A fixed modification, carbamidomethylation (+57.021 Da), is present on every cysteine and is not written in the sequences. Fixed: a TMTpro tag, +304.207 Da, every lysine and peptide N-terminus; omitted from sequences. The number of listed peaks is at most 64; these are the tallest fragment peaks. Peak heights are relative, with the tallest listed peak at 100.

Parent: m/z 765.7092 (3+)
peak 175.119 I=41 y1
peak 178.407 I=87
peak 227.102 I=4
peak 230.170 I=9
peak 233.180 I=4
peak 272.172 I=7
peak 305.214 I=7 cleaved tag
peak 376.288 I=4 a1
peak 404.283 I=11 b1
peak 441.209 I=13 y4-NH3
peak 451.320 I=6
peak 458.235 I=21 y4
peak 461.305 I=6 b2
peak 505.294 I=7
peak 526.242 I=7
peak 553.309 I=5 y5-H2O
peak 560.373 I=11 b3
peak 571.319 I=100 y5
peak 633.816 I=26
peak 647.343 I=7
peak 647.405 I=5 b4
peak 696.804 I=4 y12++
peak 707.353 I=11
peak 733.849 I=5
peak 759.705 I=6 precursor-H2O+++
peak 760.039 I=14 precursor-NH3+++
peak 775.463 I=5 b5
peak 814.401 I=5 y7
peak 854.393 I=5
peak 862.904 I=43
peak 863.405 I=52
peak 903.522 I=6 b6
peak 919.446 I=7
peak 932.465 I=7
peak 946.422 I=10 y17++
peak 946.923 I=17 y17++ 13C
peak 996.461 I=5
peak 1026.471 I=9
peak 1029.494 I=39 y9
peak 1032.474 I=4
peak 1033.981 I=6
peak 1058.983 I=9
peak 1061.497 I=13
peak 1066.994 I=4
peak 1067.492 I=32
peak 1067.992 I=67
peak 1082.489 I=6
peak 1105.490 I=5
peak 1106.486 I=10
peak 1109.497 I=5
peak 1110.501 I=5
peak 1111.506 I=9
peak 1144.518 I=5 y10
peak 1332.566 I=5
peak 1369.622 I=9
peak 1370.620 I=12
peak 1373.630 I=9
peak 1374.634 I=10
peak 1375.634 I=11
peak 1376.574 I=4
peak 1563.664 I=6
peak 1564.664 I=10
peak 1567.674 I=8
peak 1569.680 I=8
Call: VGVSQQPEDSQQDLPGER with a sodium ion in place of a proton (+21.982 Da) (unlocalised)
Posterior probability: 0.90
Precursor neutral mass: 2294.106 Da

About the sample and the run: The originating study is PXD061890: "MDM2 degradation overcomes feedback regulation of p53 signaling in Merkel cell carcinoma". organism=Homo sapiens. Protein cleavage by trypsin. Fragmentation: HCD; instrument: Orbitrap Fusion Lumos.